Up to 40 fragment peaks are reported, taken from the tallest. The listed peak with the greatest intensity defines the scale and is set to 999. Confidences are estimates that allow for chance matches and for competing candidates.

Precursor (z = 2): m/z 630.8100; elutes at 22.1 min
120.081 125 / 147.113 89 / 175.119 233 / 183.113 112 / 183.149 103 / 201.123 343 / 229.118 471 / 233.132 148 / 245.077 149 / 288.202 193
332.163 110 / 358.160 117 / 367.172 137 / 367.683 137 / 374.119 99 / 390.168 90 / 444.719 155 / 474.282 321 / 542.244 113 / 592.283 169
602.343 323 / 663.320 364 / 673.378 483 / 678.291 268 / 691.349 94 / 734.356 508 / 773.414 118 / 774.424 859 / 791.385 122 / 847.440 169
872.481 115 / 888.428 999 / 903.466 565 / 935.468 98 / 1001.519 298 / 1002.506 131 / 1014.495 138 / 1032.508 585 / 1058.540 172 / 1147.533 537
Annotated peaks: 175.119 -> y1 | 288.202 -> y2 | 474.282 -> y3 | 602.343 -> y4 | 673.378 -> y5 | 774.424 -> y6 | 903.466 -> y7 | 1032.508 -> y8 | 1147.533 -> y9 | 229.118 -> b2 | 358.160 -> b3 | 1014.495 -> y8-H2O | 201.123 -> a2 | 245.077 -> internal DQ[+0.9840] | 374.119 -> internal DQ[+0.9840]E
Proposed peptide: LDQ[+0.9840]ETAQWLR [0.90]
Molecular formula: C55H85N15O19; Theoretical neutral mass: 1259.6146 Da; Error: -7.3 ppm; Share of listed intensity explained: 52%; Protein match: Phosphopentomutase (PGM2, Q96G03); Protein positions: 15-24; Organism: Homo sapiens; Order not fixed by the main ion series: none

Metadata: Taxon: Homo sapiens. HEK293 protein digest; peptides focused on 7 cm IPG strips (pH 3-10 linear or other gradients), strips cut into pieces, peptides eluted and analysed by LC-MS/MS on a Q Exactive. Recorded for this sample: run type: fraction series; strain: HEK293; material: cells; fraction: 06. The protein sample was treated with trypsin for digestion. Acquired with HCD fragmentation.